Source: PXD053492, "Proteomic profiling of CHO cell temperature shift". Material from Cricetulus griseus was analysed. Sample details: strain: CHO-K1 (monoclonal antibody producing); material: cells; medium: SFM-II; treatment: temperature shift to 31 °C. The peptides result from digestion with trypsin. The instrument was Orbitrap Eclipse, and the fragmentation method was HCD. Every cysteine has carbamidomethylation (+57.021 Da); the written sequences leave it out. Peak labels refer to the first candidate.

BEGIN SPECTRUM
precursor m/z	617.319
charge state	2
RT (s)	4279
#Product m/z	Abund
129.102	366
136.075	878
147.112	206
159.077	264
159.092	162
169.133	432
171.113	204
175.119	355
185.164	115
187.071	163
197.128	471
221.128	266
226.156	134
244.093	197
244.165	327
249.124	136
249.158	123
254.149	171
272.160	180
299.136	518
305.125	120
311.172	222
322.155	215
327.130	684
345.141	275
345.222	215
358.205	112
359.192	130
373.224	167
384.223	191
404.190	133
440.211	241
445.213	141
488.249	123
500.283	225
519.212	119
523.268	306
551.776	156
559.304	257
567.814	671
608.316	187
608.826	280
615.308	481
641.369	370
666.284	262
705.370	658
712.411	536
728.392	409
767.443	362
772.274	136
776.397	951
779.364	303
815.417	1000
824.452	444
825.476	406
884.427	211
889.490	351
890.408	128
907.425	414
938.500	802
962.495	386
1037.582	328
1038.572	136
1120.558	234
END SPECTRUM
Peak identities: y1-H2O 129.102, y1 147.112, b2 171.113, y2-H2O 226.156, y2 244.165, b3-H2O 254.149, b3 272.160, y3 358.205, b5-H2O 488.249, y5 500.283, y10-H2O^2 523.268, y11-H2O^2 551.776, p-H2O^2 608.316, y6 615.308, y7 728.392, y8 815.417, y9 962.495, y11 1120.558
Proposed peptide: LGTFSLDAANPK - good, 90%
Chemical formula: C55H88N14O18 | Share of listed intensity explained: 26% | Cleavages seen: 10 of 11 | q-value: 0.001 | Neutral mass: 1232.623 Da | Order not fixed by the main ion series: none